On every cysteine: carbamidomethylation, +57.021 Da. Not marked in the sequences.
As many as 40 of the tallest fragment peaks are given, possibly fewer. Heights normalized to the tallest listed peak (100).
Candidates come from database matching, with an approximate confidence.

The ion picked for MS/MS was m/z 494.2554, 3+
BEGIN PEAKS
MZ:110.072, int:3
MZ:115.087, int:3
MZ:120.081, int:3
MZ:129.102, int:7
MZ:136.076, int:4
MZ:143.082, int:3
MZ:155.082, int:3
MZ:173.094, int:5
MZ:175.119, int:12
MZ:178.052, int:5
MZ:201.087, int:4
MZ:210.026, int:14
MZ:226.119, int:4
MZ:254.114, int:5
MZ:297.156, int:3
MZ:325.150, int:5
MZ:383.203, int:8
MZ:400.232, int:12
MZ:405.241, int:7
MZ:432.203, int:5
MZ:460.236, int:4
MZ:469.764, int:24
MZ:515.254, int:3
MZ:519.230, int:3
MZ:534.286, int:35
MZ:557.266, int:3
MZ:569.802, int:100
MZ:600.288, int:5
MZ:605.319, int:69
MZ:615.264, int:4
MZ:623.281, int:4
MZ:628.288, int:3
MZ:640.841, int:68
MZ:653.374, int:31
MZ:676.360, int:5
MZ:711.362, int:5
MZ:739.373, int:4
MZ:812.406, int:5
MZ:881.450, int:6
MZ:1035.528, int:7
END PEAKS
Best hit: EAAAAEERPGVPGAR, very high, 99%
Mods: none | Calculated mass: 1479.7430 Da | Mass error: +0.9 ppm | Explained intensity: 80% | Bonds covered: 10 of 14 | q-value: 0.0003 | Protein match: Uncharacterized protein (CHLRE_12g502050v5, A0A2K3D358) | Protein's organism: Chlamydomonas reinhardtii
Peak identities: 115.09 [int(AA-28)], 143.08 [int(AA)], 155.08 [int(PG)], 173.09 [a2], 175.12 [y1], 201.09 [b2], 226.12 [int(PGA)], 254.11 [b3-18], 325.15 [b4-18], 383.20 [y4-17], 400.23 [y4], 405.24 [y8^2+], 469.76 [y9^2+], 534.29 [y10^2+], 569.80 [y11^2+], 605.32 [y12^2+], 640.84 [y13^2+], 653.37 [y7], 676.36 [y14^2+]

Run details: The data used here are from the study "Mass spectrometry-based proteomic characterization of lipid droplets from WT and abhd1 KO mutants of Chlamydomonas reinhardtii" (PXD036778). Derived from Chlamydomonas reinhardtii. Sample details: material: isolated lipid droplets; treatment: nitrogen starvation; genotype: abhd1-1 knockout. The proteins had been digested by trypsin. Instrument for these spectra: Q Exactive HF.